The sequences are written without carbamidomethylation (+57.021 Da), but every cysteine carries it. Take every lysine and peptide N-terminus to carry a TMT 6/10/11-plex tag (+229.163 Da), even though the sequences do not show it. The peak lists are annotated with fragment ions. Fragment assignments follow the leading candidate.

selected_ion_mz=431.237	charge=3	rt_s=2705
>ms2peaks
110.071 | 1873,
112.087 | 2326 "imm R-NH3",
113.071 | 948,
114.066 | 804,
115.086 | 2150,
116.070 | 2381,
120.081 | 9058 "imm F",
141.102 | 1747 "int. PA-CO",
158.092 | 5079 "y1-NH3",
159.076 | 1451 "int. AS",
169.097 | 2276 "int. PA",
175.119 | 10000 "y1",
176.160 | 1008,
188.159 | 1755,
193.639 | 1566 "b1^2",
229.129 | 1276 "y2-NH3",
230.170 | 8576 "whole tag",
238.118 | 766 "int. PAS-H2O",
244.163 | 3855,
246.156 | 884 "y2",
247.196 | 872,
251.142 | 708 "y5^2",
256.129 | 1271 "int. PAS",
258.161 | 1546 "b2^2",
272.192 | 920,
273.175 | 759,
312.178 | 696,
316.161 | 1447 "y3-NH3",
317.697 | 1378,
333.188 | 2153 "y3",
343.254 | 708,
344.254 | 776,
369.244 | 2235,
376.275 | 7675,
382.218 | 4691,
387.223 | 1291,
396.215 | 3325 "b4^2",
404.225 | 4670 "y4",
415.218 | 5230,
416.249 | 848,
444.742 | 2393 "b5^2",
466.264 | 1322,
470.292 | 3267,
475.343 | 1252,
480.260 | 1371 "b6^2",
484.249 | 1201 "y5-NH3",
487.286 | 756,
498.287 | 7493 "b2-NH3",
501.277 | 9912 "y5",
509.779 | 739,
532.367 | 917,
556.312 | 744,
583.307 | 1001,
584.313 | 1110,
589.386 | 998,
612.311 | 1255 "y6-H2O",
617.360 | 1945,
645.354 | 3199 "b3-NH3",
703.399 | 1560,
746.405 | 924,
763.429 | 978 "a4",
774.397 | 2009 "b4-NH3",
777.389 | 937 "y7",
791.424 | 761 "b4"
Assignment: REFEPASAR (prob. 99%)
Molecular formula: C53[13C]4H91N16[15N]O17; Calculated mass: 1290.6883 Da; Intensity explained: 61%; Precursor neutral mass: 1290.689 Da; Order not shown by the fragments: F3-E4

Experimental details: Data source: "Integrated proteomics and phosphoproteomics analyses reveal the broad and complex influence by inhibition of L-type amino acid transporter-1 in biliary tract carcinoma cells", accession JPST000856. The sample is from Homo sapiens. Experimental condition: strain: KKU-213; material: biliary tract cancer cells; extract: whole proteome. The peptides come from proteins digested with trypsin. Acquisition instrument: Q Exactive.